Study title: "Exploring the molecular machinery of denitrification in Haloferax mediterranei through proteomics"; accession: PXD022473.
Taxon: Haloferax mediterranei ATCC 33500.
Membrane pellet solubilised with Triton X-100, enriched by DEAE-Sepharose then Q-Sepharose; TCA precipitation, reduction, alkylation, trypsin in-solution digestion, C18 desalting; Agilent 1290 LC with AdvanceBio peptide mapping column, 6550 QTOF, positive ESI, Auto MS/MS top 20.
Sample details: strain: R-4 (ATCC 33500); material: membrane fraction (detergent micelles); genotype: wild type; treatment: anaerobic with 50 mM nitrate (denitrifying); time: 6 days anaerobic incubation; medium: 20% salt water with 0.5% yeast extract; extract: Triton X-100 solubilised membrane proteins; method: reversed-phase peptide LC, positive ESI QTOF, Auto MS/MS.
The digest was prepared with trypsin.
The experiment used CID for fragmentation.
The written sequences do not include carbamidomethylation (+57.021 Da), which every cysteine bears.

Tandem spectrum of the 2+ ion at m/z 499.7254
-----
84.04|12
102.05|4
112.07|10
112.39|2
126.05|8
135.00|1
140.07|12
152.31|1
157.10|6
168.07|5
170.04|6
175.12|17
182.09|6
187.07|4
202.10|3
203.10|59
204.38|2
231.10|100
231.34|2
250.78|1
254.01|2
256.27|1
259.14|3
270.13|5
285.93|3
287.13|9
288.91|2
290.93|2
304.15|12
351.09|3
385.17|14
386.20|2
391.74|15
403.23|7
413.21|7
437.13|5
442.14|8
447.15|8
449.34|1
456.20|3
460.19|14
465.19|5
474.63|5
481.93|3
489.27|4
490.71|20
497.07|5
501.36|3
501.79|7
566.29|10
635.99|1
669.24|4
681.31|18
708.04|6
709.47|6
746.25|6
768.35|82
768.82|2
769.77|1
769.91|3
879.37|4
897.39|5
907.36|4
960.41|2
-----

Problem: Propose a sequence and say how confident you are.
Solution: TESDYVER [high, 99%]

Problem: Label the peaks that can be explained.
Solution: y1 (175.12) | y3 (403.23) | y4 (566.29) | y5 (681.31) | y6 (768.35) | y7 (897.39) | b2 (231.10) | y2-NH3 (287.13) | y3-NH3 (386.20) | y7-H2O (879.37) | a2 (203.10) | p-H2O++ (490.71) | Imm-E-H2O (84.04) | Imm-E (102.05)

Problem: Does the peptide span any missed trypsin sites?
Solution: Missed sites: 0.

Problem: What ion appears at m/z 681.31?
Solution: m/z 681.31 corresponds to y5, i.e. the last 5 residues (DYVER), charge 1+.